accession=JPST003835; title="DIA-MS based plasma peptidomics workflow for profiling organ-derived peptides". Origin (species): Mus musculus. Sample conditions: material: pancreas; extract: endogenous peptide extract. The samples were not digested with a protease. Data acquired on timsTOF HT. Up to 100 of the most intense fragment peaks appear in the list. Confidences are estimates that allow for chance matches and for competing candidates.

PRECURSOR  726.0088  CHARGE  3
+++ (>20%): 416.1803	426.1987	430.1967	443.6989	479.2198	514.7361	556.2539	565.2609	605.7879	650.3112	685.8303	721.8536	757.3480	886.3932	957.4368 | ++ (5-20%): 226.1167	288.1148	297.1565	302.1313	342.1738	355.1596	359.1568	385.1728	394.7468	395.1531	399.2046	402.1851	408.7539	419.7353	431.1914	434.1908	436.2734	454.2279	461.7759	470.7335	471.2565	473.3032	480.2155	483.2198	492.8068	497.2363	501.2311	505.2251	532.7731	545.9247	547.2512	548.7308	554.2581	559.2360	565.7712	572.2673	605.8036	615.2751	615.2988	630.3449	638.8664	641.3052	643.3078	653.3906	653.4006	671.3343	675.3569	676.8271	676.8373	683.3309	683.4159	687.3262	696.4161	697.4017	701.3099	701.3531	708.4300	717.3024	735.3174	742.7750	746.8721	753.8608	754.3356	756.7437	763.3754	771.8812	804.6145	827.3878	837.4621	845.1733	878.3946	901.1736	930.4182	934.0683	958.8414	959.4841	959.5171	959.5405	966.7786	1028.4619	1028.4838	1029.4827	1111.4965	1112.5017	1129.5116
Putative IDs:
1) [Acetyl]-SAEREAAEAATVAAATEAGAETG: confident
Modifications: acetylation on the N-terminus
Formula: C87H142N26O39
Monoisotopic mass: 2174.9927 Da
Mass error: +5.4 ppm
Matched intensity: 53%
From protein: Synaptic vesicle membrane protein VAT-1 homolog (Vat1, Q62465)
Residues: 2-24
Order taken from the database: S1-E5, V12-A13, G19-G23
Peak assignments: y5 434.1908, y6 +A 505.2251, y8 +TE 735.3174, b5 615.2751, b7 +AA 757.3480, b8 +E 886.3932, b8 2+ 443.6989, b9 +A 957.4368, b9 2+ 479.2198, b10 +A 1028.4619, b10 2+ 514.7361, b11 +T 1129.5116, b11 2+ 565.2609, b13 2+ +VA 650.3112, b14 2+ +A 685.8303, b16 2+ +AT 771.8812, y3-H2O 288.1148, y4-H2O 359.1568, y5-H2O 416.1803, y8-H2O 717.3024, y11-H2O 930.4182, y12-H2O 1029.4827, b11-H2O 1111.4965, b11-H2O 2+ 556.2539, b12-H2O 2+ 605.7879, b13-H2O 2+ 641.3052, b14-H2O 2+ 676.8271, b17-H2O 2+ 827.3878, a3 302.1313